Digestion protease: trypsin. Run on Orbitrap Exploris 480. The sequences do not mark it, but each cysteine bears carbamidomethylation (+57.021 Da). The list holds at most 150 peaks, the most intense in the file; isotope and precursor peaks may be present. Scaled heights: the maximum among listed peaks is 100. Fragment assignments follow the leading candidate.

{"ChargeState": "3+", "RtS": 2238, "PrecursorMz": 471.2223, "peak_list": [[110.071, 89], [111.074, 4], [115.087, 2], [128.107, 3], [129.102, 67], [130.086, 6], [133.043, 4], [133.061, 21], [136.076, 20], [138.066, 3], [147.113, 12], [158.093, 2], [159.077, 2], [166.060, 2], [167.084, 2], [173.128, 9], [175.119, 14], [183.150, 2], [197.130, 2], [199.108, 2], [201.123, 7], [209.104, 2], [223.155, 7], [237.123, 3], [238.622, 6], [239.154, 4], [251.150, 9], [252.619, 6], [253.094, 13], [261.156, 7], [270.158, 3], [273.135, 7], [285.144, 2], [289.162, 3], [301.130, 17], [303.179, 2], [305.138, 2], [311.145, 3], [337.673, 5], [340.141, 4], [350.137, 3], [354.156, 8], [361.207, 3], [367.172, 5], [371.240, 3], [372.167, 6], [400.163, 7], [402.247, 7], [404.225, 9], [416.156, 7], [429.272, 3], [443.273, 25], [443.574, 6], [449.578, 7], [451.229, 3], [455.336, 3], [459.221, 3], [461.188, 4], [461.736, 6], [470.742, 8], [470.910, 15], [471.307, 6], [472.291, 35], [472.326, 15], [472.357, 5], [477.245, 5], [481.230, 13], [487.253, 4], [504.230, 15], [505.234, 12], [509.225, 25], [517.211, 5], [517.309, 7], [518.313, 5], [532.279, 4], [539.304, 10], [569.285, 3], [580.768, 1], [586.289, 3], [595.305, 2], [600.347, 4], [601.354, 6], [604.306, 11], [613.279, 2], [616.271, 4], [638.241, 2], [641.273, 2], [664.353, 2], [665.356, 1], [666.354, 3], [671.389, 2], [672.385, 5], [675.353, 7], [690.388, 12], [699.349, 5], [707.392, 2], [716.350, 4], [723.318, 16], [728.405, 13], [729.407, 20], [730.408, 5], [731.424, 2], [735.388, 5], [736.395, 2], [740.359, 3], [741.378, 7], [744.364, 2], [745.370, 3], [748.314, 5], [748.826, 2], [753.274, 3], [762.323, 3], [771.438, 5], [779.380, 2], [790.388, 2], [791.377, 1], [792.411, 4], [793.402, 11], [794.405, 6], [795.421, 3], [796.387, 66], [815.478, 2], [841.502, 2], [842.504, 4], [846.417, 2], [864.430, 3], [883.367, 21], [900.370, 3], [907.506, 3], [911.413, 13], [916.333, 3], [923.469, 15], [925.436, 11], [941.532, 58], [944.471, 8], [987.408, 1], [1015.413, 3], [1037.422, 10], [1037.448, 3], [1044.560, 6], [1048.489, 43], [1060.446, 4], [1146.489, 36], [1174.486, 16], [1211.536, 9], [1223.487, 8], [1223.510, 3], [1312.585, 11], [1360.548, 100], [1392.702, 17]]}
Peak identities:
175.119 → y1 +R
289.162 → y2 +N
402.247 → y3 +L
539.304 → y4 +H
270.158 → y4++
796.387 → y6 +PC
911.413 → y7 +D
1211.536 → y9 +YH
1312.585 → y10 +T
201.123 → b2 +VT
616.271 → b5 +YHD
158.093 → y1-NH3
173.128 → a2
416.156 → internal-YHD
110.071 → imm(H)
133.043 → imm(C(cam))
136.076 → imm(Y)
111.074 → imm(H) M+1
Possible identities: {"VTYHDPCHLNR": 0.99}
Share of listed intensity explained: 21%
Backbone bonds with an ion: 8 of 10
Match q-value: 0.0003
Precursor neutral mass: 1410.645 Da
Residues the ladder does not order: Y3-H4, P6-C7